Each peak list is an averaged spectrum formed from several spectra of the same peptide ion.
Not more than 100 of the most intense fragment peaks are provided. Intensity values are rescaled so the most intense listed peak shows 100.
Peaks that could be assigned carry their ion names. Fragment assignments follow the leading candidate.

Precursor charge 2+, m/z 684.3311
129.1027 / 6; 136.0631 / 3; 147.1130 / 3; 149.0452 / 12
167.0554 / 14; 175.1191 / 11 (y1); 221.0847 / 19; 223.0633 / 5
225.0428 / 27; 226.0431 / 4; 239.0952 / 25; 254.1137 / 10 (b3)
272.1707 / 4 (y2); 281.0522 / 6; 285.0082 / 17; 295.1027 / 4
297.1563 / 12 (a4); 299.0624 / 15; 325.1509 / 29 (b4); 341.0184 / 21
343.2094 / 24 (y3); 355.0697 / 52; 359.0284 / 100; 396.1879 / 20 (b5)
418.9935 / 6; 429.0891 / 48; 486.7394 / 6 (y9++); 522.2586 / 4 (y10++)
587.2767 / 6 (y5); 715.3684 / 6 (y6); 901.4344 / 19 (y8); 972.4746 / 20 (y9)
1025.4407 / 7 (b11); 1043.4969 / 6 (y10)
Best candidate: E(-18.01)AAAAAGEKEDAPR (confident)
Modifications: cyclisation to pyroglutamate on E1
Calculated monoisotopic mass: 1366.6477 Da
Bonds covered: 9 of 13

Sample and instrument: Species sampled: Escherichia coli. Fragmentation by HCD.